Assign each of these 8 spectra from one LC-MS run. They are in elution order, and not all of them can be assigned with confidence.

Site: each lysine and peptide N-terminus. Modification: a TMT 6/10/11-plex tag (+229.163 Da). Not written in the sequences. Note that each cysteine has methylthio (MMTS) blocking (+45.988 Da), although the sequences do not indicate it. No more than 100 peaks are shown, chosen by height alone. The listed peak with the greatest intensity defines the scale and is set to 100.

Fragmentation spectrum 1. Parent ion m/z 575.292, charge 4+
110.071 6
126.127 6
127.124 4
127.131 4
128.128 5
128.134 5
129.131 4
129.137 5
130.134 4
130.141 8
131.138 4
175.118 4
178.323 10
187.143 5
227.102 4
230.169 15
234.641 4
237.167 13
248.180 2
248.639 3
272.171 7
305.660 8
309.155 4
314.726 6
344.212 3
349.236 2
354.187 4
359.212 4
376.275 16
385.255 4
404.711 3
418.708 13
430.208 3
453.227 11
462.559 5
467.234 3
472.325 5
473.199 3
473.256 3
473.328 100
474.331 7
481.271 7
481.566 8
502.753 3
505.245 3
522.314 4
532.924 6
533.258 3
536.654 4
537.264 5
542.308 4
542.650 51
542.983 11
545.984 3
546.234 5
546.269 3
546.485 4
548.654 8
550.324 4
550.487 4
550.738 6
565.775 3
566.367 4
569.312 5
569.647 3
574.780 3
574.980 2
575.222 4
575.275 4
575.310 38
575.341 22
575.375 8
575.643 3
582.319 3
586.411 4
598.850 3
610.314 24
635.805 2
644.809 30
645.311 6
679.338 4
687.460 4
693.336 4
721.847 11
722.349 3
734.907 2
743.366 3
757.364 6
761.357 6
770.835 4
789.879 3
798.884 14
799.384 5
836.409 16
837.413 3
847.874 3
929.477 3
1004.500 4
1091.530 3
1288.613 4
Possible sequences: {"NHEPEPASGAS(+79.97)PGATIPK": "98%"}
Peak annotations:
- 110.07: imm H
- 126.13: reporter ion
- 127.12: reporter ion
- 127.13: reporter ion
- 128.13: reporter ion
- 128.13: reporter ion
- 129.13: reporter ion
- 129.14: reporter ion
- 130.13: reporter ion
- 130.14: reporter ion
- 131.14: reporter ion
- 227.10: internal EP
- 230.17: intact tag
- 237.17: y2^2
- 305.66: b3^2
- 344.21: b1
- 354.19: b4^2
- 376.28: y1
- 418.71: b5^2
- 467.23: b6^2
- 473.33: y2
- 474.33: y2 isotope
- 481.27: b2
- 502.75: b7^2
- 537.26: b8-18^2
- 546.27: b8^2
- 565.78: b9-18^2
- 582.32: a3
- 586.41: y3
- 598.85: y11-98^2
- 610.31: b3
- 644.81: b11-98^2
- 645.31: b11-98^2 isotope
- 687.46: y4
- 693.34: b12-98^2
- 721.85: b13-98^2
- 722.35: b13-98^2 isotope
- 757.36: b14-98^2
- 770.84: b13^2
- 836.41: b5
- 837.41: b5 isotope
- 847.87: b15-18^2
- 1004.50: b7
- 1091.53: b8
- 1288.61: b11-98

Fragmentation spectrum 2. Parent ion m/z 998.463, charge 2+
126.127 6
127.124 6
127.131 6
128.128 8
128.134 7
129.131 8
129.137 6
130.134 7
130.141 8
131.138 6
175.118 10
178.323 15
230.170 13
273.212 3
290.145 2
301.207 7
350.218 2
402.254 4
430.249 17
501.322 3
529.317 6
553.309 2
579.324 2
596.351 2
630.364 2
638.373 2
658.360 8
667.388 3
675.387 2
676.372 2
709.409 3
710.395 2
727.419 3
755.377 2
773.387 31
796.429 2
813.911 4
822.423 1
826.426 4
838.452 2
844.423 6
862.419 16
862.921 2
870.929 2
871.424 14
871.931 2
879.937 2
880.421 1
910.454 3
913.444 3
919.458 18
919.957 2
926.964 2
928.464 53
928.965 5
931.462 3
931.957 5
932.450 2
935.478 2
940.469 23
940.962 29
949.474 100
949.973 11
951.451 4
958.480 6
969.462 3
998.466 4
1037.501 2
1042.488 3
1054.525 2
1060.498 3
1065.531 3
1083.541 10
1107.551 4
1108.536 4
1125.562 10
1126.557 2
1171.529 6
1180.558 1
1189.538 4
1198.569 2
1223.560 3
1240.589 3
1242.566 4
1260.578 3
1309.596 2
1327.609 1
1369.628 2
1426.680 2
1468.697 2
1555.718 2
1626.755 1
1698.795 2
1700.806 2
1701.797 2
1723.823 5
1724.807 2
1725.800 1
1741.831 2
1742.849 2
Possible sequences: {"AEVEDAS(+79.97)EEAPLRDR": "99%"}
Peak annotations:
- 126.13: reporter ion
- 127.12: reporter ion
- 127.13: reporter ion
- 128.13: reporter ion
- 128.13: reporter ion
- 129.13: reporter ion
- 129.14: reporter ion
- 130.13: reporter ion
- 130.14: reporter ion
- 131.14: reporter ion
- 175.12: y1
- 230.17: intact tag
- 273.21: a1
- 290.15: y2
- 301.21: b1
- 402.25: a2
- 430.25: b2
- 501.32: a3
- 529.32: b3
- 630.36: a4
- 638.37: y5-18
- 658.36: b4
- 709.41: y6-18
- 710.40: y6-17
- 727.42: y6
- 755.38: b5-18
- 773.39: b5
- 838.45: y7-18
- 844.42: b6
- 862.42: b14-98^2
- 862.92: b14-98^2 isotope
- 913.44: b7-98
- 949.47: parent-98^2
- 949.97: parent-98^2 isotope
- 998.47: parent^2
- 1042.49: b8-98
- 1054.53: y9-98
- 1125.56: y10-98
- 1126.56: y10-98 isotope
- 1171.53: b9-98
- 1240.59: y11-98
- 1242.57: b10-98
- 1369.63: y12-98
- 1468.70: y13-98
- 1723.82: b14-98

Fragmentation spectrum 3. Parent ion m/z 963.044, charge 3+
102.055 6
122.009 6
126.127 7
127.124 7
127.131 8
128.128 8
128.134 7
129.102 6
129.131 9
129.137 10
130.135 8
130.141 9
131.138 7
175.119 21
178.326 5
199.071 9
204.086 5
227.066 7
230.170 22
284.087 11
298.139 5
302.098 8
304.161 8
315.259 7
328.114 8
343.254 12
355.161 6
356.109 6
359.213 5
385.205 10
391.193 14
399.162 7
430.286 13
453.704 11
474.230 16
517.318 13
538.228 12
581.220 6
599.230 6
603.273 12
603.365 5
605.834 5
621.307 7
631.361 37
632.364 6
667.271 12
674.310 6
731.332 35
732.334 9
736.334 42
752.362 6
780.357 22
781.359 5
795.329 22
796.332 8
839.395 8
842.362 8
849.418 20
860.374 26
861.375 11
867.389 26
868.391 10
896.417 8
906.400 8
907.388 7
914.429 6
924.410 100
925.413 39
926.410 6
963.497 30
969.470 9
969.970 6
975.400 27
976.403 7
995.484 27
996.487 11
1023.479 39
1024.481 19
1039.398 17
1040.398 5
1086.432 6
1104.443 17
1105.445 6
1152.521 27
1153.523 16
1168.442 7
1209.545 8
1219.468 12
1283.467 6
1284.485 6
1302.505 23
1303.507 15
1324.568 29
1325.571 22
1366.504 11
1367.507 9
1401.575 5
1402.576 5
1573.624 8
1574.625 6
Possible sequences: {"LSSNCSGVEGDVT(+79.97)DEDEGAEM(+15.99)SQ(+0.98)R": "90%"}
Peak annotations:
- 102.06: imm E
- 126.13: reporter ion
- 127.12: reporter ion
- 127.13: reporter ion
- 128.13: reporter ion
- 128.13: reporter ion
- 129.13: reporter ion
- 129.14: reporter ion
- 130.14: reporter ion
- 130.14: reporter ion
- 131.14: reporter ion
- 175.12: y1
- 230.17: intact tag
- 284.09: internal EGD-18
- 302.10: internal EGD
- 304.16: y2
- 315.26: a1
- 343.25: b1
- 391.19: y3
- 430.29: b2
- 474.23: y4-64
- 517.32: b3
- 538.23: y4
- 603.27: y5-64
- 603.37: a4
- 631.36: b4
- 632.36: b4 isotope
- 667.27: y5
- 674.31: y6-64
- 731.33: y7-64
- 732.33: y7-64 isotope
- 752.36: a5
- 780.36: b5
- 781.36: b5 isotope
- 795.33: y7
- 796.33: y7 isotope
- 839.40: a6
- 860.37: y8-64
- 861.38: y8-64 isotope
- 867.39: b6
- 868.39: b6 isotope
- 896.42: a7
- 906.40: b7-18
- 907.39: b7-17
- 924.41: b7
- 925.41: b7 isotope
- 926.41: b7 2nd isotope
- 975.40: y9-64
- 976.40: y9-64 isotope
- 995.48: a8
- 996.49: a8 isotope
- 1023.48: b8
- 1024.48: b8 isotope
- 1039.40: y9
- 1040.40: y9 isotope
- 1104.44: y10-64
- 1105.45: y10-64 isotope
- 1152.52: b9
- 1153.52: b9 isotope
- 1168.44: y10
- 1209.55: b10
- 1219.47: y11-64
- 1283.47: y11
- 1324.57: b11
- 1325.57: b11 isotope
- 1366.50: y12-98
- 1367.51: y12-98 isotope

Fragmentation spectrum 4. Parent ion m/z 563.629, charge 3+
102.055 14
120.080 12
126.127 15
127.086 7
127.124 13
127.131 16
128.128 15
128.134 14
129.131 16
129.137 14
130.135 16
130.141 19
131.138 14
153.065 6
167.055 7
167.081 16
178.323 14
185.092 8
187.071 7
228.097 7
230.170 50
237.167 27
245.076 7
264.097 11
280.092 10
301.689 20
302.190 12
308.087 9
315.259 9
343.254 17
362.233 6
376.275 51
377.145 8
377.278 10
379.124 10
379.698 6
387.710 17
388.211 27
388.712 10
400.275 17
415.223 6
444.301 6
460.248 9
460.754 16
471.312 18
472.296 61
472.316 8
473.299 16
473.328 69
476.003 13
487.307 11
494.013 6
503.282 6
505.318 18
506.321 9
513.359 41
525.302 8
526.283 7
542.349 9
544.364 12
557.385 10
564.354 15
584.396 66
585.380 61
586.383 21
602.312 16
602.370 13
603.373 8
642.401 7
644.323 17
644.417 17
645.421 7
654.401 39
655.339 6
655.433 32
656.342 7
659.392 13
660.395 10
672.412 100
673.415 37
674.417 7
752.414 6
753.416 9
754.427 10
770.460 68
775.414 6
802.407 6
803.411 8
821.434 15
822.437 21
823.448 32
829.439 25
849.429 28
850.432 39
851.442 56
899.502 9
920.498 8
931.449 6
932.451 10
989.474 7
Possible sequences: {"IQLAEMT(+79.97)SEK via the M+1 peak": "40%", "GAILT(+79.97)GPPGT(+79.97)GK via the M+2 peak": "15%"}
More than one sequence is compatible with the scan.
Peak annotations, assuming the first:
- 102.06: imm E
- 126.13: reporter ion
- 127.12: reporter ion
- 127.13: reporter ion
- 128.13: reporter ion
- 128.13: reporter ion
- 129.13: reporter ion
- 129.14: reporter ion
- 130.14: reporter ion
- 130.14: reporter ion
- 131.14: reporter ion
- 230.17: intact tag
- 315.26: a1
- 343.25: b1
- 376.28: y1
- 377.28: y1 isotope
- 471.31: b2
- 472.32: b2 isotope
- 487.31: y2-18
- 505.32: y2
- 506.32: y2 isotope
- 584.40: b3
- 655.43: b4

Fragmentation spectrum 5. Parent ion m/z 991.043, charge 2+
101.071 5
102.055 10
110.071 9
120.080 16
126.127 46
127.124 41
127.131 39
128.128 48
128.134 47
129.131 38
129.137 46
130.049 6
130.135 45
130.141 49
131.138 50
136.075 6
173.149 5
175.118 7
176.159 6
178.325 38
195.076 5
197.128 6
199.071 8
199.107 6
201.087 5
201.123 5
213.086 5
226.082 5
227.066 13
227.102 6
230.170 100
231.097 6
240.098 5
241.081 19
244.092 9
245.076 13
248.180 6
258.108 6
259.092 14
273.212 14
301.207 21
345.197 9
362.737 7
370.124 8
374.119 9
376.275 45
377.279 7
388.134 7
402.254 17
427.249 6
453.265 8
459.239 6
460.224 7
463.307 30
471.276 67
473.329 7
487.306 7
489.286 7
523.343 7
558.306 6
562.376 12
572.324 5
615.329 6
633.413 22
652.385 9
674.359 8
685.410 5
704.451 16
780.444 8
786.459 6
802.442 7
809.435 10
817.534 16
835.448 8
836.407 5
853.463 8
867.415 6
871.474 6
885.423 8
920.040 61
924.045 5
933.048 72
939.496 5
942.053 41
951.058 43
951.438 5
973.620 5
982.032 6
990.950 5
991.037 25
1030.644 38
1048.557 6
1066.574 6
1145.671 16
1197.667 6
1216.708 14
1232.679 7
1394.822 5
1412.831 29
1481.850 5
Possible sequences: {"ATS(+79.97)PVAN(+0.98)GGVLAAVSK": "90%"}
Peak annotations:
- 126.13: reporter ion
- 127.12: reporter ion
- 127.13: reporter ion
- 128.13: reporter ion
- 128.13: reporter ion
- 129.13: reporter ion
- 129.14: reporter ion
- 130.14: reporter ion
- 130.14: reporter ion
- 131.14: reporter ion
- 230.17: intact tag
- 244.09: internal AN(+0.98)G
- 273.21: a1
- 301.21: b1
- 376.28: y1
- 377.28: y1 isotope
- 402.25: b2
- 463.31: y2
- 471.28: b3-98
- 562.38: y3
- 633.41: y4
- 704.45: y5
- 817.53: y6
- 836.41: b6
- 853.46: b7-98
- 942.05: parent-98^2
- 951.44: b7
- 973.62: y8
- 982.03: parent-18^2
- 991.04: parent^2
- 1030.64: y9
- 1066.57: b10-98
- 1145.67: y10
- 1216.71: y11
- 1394.82: y13-18
- 1412.83: y13
- 1481.85: y14-98

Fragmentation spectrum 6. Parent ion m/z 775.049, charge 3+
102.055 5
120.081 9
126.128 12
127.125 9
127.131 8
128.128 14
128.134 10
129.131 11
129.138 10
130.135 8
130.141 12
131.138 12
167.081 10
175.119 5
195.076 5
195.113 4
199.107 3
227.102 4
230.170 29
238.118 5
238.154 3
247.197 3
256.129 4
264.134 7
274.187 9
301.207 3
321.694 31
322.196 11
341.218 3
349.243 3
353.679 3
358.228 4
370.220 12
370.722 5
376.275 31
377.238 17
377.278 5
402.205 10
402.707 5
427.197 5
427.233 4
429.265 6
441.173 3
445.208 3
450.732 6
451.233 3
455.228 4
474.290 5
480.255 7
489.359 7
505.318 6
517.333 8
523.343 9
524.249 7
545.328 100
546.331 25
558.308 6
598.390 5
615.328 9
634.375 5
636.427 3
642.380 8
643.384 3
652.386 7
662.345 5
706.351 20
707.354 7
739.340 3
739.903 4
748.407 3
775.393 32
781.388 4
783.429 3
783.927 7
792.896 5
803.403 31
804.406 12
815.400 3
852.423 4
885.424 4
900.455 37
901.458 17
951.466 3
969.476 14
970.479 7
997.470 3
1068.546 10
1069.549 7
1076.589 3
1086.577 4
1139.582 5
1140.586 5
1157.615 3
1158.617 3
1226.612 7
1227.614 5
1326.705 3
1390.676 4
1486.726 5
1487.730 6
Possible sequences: {"FPAPPPYSAVS(+79.97)PPPEAFSR": "99%"}
Peak annotations:
- 102.06: imm E
- 120.08: imm F
- 126.13: reporter ion
- 127.13: reporter ion
- 127.13: reporter ion
- 128.13: reporter ion
- 128.13: reporter ion
- 129.13: reporter ion
- 129.14: reporter ion
- 130.14: reporter ion
- 130.14: reporter ion
- 131.14: reporter ion
- 175.12: y1
- 195.11: internal PP
- 199.11: internal PE-28
- 227.10: internal PE
- 230.17: intact tag
- 349.24: a1
- 353.68: y6^2
- 377.24: b1
- 402.21: y7^2
- 402.71: y7^2 isotope
- 445.21: internal PPYS
- 450.73: y8^2
- 451.23: y8^2 isotope
- 455.23: internal PPPY
- 474.29: b2
- 480.26: y4
- 517.33: a3
- 545.33: b3
- 546.33: b3 isotope
- 642.38: b4
- 643.38: b4 isotope
- 706.35: y6
- 707.35: y6 isotope
- 803.40: y7
- 804.41: y7 isotope
- 900.46: y8
- 901.46: y8 isotope
- 969.48: y9-98
- 970.48: y9-98 isotope
- 1068.55: y10-98
- 1069.55: y10-98 isotope
- 1086.58: b8
- 1139.58: y11-98
- 1140.59: y11-98 isotope
- 1157.62: b9
- 1158.62: b9 isotope
- 1226.61: y12-98
- 1227.61: y12-98 isotope
- 1486.73: y14-98
- 1487.73: y14-98 isotope

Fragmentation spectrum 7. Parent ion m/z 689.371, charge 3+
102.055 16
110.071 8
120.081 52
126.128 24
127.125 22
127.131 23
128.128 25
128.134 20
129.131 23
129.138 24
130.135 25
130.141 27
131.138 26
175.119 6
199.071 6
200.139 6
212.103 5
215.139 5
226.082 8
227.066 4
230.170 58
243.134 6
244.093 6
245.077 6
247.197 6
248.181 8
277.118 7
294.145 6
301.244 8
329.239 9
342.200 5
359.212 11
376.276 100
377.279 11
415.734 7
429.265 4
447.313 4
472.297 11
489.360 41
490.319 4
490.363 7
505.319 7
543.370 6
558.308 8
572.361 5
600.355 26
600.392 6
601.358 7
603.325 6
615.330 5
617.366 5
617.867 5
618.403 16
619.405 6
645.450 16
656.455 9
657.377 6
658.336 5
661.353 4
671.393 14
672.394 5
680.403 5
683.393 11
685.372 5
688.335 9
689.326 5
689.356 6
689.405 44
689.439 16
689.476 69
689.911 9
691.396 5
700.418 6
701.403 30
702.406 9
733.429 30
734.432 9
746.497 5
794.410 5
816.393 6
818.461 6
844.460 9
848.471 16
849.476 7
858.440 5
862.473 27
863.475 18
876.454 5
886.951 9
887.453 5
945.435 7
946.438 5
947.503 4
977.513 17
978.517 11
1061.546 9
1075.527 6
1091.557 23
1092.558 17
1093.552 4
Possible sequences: {"ELQTFENIEDEIK": "75%"}
Peak annotations:
- 102.06: imm E
- 120.08: imm F
- 126.13: reporter ion
- 127.13: reporter ion
- 127.13: reporter ion
- 128.13: reporter ion
- 128.13: reporter ion
- 129.13: reporter ion
- 129.14: reporter ion
- 130.14: reporter ion
- 130.14: reporter ion
- 131.14: reporter ion
- 215.14: internal IE-28
- 226.08: internal EN-18
- 227.07: internal ED-18
- 230.17: intact tag
- 243.13: internal IE
- 244.09: internal EN
- 245.08: internal ED
- 277.12: internal FE
- 359.21: b1
- 376.28: y1
- 377.28: y1 isotope
- 472.30: b2
- 489.36: y2
- 490.36: y2 isotope
- 572.36: a3
- 600.36: b3
- 600.39: y3-18
- 601.36: b3 isotope
- 618.40: y3
- 619.41: y3 isotope
- 683.39: b4-18
- 701.40: b4
- 702.41: b4 isotope
- 733.43: y4
- 734.43: y4 isotope
- 844.46: y5-18
- 848.47: b5
- 849.48: b5 isotope
- 862.47: y5
- 863.48: y5 isotope
- 977.51: b6
- 978.52: b6 isotope
- 1091.56: b7
- 1092.56: b7 isotope
- 1093.55: b7 2nd isotope

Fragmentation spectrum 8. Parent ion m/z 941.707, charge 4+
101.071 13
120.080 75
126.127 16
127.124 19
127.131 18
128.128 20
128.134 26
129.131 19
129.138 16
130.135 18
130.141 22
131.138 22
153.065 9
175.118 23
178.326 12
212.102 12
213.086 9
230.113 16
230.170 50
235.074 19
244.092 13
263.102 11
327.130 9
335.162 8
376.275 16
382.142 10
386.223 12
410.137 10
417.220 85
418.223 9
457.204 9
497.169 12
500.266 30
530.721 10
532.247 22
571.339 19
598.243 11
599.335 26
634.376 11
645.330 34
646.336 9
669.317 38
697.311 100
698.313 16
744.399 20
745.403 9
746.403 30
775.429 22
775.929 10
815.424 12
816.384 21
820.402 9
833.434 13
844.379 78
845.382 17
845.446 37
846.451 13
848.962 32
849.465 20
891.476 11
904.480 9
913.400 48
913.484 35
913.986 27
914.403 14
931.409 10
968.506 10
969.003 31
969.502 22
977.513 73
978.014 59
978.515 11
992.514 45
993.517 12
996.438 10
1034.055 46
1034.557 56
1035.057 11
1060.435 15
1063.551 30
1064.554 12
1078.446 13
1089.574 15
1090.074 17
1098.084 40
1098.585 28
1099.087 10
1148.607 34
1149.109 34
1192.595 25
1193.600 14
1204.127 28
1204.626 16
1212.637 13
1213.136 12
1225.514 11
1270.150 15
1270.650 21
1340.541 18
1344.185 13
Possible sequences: {"SS(+79.97)NVFSM(+15.99)FDQTQIQEFKEAFTVIDQNR": "95%"}
Peak annotations:
- 101.07: imm Q
- 120.08: imm F
- 126.13: reporter ion
- 127.12: reporter ion
- 127.13: reporter ion
- 128.13: reporter ion
- 128.13: reporter ion
- 129.13: reporter ion
- 129.14: reporter ion
- 130.14: reporter ion
- 130.14: reporter ion
- 131.14: reporter ion
- 175.12: y1
- 212.10: internal QT-18
- 230.11: internal QT
- 230.17: intact tag
- 235.07: internal SM(+15.99)
- 244.09: internal DQ
- 263.10: internal FD
- 382.14: internal FSM(+15.99)
- 386.22: b2-98
- 410.14: internal M(+15.99)FD
- 417.22: y3
- 418.22: y3 isotope
- 497.17: internal SM(+15.99)FD
- 500.27: b3-98
- 532.25: y4
- 598.24: b3
- 599.34: b4-98
- 634.38: internal EFK
- 645.33: y5
- 646.34: y5 isotope
- 669.32: a4
- 697.31: b4
- 698.31: b4 isotope
- 744.40: y6
- 745.40: y6 isotope
- 746.40: b5-98
- 775.43: y11^2
- 775.93: y11^2 isotope
- 816.38: a5
- 833.43: b6-98
- 844.38: b5
- 845.38: b5 isotope
- 845.45: y7
- 846.45: y7 isotope
- 848.96: y12^2
- 849.47: y12^2 isotope
- 904.48: y13-18^2
- 913.40: b6-18
- 913.48: y13^2
- 913.99: y13^2 isotope
- 914.40: b6-18 isotope
- 931.41: b6
- 968.51: y14-18^2
- 969.00: y14-17^2
- 969.50: y14-17^2 isotope
- 977.51: y14^2
- 978.01: y14^2 isotope
- 978.52: y14^2 2nd isotope
- 992.51: y8
- 993.52: y8 isotope
- 1034.06: y15^2
- 1034.56: y15^2 isotope
- 1035.06: y15^2 2nd isotope
- 1060.44: b7-18
- 1063.55: y9
- 1064.55: y9 isotope
- 1078.45: b7
- 1089.57: y16-17^2
- 1090.07: y16-17^2 isotope
- 1098.08: y16^2
- 1098.59: y16^2 isotope
- 1099.09: y16^2 2nd isotope
- 1148.61: y17^2
- 1149.11: y17^2 isotope
- 1192.60: y10
- 1193.60: y10 isotope
- 1204.13: y18-17^2
- 1204.63: y18-17^2 isotope
- 1212.64: y18^2
- 1213.14: y18^2 isotope
- 1225.51: b8
- 1270.15: y19^2
- 1270.65: y19^2 isotope
- 1340.54: b9

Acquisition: The sample material stems from Mus musculus. The proteins underwent trypsin digestion. The mass spectrometer used for acquisition was Orbitrap Fusion Lumos.